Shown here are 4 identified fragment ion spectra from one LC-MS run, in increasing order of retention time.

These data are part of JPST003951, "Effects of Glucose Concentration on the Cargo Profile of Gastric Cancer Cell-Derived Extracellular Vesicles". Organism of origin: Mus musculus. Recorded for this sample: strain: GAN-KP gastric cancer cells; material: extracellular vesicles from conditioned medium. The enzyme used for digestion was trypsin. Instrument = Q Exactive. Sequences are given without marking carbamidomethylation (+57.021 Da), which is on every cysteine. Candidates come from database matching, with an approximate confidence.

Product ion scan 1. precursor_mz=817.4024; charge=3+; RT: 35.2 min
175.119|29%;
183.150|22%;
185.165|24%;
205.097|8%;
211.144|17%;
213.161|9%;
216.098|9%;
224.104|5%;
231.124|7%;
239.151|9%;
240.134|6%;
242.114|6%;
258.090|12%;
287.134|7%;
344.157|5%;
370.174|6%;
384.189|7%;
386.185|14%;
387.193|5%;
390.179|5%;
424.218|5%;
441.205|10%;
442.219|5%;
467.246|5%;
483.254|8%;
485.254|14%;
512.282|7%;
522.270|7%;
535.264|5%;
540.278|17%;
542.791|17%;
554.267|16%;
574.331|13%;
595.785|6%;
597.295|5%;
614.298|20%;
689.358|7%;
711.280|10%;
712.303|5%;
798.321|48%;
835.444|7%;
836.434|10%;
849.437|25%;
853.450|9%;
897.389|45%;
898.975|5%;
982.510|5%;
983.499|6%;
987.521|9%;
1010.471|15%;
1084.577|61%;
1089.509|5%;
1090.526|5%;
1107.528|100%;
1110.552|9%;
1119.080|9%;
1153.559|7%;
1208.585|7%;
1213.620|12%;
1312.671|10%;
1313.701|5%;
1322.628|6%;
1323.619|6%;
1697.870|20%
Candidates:
1) QKHSATTVFGANTPIVSCNFDR (90%)
Formula: C105H164N32O34S
Intensity explained: 54%
Source protein: Myoferlin (Myof, Q69ZN7)
Neutral mass: 2449.185 Da
Interpreted peaks:
* 175.12 = y1
* 183.15 = int(PI-CO)
* 185.17 = int(IV-CO)
* 205.10 = int(FG)
* 211.14 = int(PI)
* 213.16 = int(IV)
* 216.10 = int(NT)
* 239.15 = b2-H2O
* 240.13 = b2-NH3
* 287.13 = int(ANT)
* 344.16 = int(GANT)
* 384.19 = int(ANTP)
* 390.18 = int(FGAN)
* 535.26 = b5-NH3
* 554.27 = y9^2
* 595.79 = y10-H2O^2
* 711.28 = y5
* 798.32 = y6
* 835.44 = b8-H2O
* 836.43 = b8-NH3
* 853.45 = b8
* 897.39 = y7
* 982.51 = b9-H2O
* 983.50 = b9-NH3
* 1010.47 = y8
* 1089.51 = y9-H2O
* 1107.53 = y9
* 1208.59 = y10
* 1322.63 = y11

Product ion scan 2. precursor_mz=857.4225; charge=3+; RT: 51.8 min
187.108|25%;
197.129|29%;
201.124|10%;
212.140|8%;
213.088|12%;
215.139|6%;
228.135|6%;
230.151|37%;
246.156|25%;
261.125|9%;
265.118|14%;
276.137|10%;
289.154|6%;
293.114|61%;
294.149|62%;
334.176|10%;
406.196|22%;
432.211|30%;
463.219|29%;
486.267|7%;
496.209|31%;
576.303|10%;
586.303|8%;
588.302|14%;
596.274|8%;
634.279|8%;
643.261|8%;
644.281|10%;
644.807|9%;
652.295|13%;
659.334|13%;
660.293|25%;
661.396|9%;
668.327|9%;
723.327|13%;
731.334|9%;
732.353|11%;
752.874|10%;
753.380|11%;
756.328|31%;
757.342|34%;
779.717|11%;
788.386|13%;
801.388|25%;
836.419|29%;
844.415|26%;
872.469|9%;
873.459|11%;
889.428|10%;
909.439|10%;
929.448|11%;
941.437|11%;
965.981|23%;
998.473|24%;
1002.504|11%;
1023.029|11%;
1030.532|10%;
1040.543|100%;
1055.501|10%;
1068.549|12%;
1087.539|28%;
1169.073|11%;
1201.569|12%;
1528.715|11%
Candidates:
1) AVYELLKDRWDDLTEAGVSDM[+15.9949]K (90%)
Formula: C112H176N28O39S
Intensity explained: 29%
Source protein: Podocalyxin (Podxl, Q9R0M4)
Neutral mass: 2569.246 Da
Interpreted peaks:
* 230.15 = y2-CH4SO
* 276.14 = y2-H2O
* 294.15 = y2
* 334.18 = b3
* 432.21 = y4-CH4SO
* 463.22 = b4
* 496.21 = y4
* 576.30 = b5
* 588.30 = y6-CH4SO
* 652.30 = y6
* 659.33 = y7-CH4SO
* 723.33 = y7
* 752.87 = b12^2
* 753.38 = b12^2+i
* 889.43 = y9-CH4SO
* 909.44 = y16-CH4SO^2
* 941.44 = y16^2
* 1002.50 = y10-CH4SO

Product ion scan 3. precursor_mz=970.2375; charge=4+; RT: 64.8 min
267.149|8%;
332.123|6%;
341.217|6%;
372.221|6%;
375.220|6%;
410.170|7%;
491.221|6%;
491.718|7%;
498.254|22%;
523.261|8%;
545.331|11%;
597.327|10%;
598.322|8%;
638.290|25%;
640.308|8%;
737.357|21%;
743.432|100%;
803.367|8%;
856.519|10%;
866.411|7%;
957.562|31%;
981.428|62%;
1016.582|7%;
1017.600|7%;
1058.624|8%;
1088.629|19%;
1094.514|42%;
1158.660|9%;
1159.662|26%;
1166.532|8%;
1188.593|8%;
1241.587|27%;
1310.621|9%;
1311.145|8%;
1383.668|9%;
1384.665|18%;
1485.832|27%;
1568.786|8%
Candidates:
1) LHSQGDVEDIFFDSYSVNTHTPQFGVTLPTGIEVK (90%)
Formula: C175H261N43O57
Intensity explained: 70%
Source protein: FAT atypical cadherin 1 (Fat1, A0A1L1SQU7)
Neutral mass: 3876.921 Da
Interpreted peaks:
* 372.22 = y7^2
* 375.22 = y3
* 410.17 = int(FFD)
* 491.22 = b9^2
* 491.72 = b9^2+i
* 498.25 = int(PTGIE)
* 523.26 = b5
* 545.33 = y5
* 597.33 = int(PTGIEV)
* 638.29 = b6
* 737.36 = b7
* 743.43 = y7
* 856.52 = y8
* 866.41 = b8
* 957.56 = y9
* 981.43 = b9
* 1094.51 = b10
* 1241.59 = b11
* 1485.83 = y14

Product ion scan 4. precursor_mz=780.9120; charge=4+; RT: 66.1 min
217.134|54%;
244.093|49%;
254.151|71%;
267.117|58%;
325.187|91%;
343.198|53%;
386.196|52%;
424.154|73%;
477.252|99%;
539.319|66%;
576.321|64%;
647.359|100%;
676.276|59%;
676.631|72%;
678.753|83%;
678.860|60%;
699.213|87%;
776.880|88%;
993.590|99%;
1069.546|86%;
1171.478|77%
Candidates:
1) LASAPVPFTVLSLTGNPCKEDYLAVCGLK (90%)
Formula: C140H226N34O42S2
Intensity explained: 47%
Source protein: E3 ubiquitin-protein ligase UBR4 (Ubr4, A2AN08)
Neutral mass: 3119.619 Da
Interpreted peaks:
* 254.15 = b3-H2O
* 325.19 = b4-H2O
* 343.20 = b4
* 477.25 = y4
* 539.32 = b6
* 576.32 = y5
* 647.36 = y6
* 776.88 = y13^2
* 1069.55 = y19^2